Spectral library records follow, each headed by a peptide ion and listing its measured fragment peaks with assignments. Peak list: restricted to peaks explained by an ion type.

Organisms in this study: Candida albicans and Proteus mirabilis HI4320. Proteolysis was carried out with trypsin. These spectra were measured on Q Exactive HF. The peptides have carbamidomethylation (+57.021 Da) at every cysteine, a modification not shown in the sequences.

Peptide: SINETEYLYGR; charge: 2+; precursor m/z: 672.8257
136.08 20 imm Y
158.09 5 y1-NH3
173.13 100 a2
175.12 16 y1
201.12 15 b2
215.12 5 y2-NH3
216.10 7 int NE-CO
226.08 12 int NE-H2O
231.10 4 int ET
232.14 12 y2
244.09 11 int NE
315.17 8 b3
378.18 10 y3-NH3
394.16 6 int TEY
395.20 16 y3
508.29 12 y4
800.39 12 y6
901.44 25 y7
1030.48 11 y8
1144.53 18 y9
Certainty: 99%

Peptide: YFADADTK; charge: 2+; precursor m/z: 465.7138
120.08 50 imm F
129.10 24 y1-H2O
130.09 13 y1-NH3
136.08 100 imm Y
147.11 16 y1
159.08 3 int AD-CO
187.07 9 int AD
191.12 3 int FA-CO
217.08 3 int DT
219.11 3 int FA
230.15 5 y2-H2O
248.16 32 y2
258.11 3 int ADA
266.12 2 y5-H2O++
270.11 2 int ADT-H2O
283.14 27 a2
288.12 2 int ADT
302.10 3 int DAD
311.14 4 b2
334.14 3 int FAD
345.18 2 y3-H2O
363.19 6 y3
373.14 4 int ADAD
416.22 3 y4-H2O
434.22 10 y4
549.25 3 y5
620.29 11 y6
767.36 3 y7
Certainty: 99%

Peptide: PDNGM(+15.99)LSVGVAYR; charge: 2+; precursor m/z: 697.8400
136.08 31 imm Y
158.09 22 y1-NH3
173.13 11 int LS-CO
175.12 84 y1
185.09 46 a2
201.12 8 int LS
213.09 47 b2
235.11 5 int AY
244.13 6 int SVG
299.14 7 a3
319.11 9 int NGM(+15.99)
321.16 17 y2-NH3
327.13 20 b3
338.18 13 y2
366.14 7 b4-H2O
384.15 12 b4
392.19 12 y3-NH3
409.22 28 y3
467.19 20 b5-CH4SO
508.29 7 y4
514.16 9 b5-NH3
531.18 9 b5
565.31 73 y5
664.38 46 y6
751.41 100 y7
864.49 57 y8
1004.55 34 y10-CH4SO
Certainty: 99%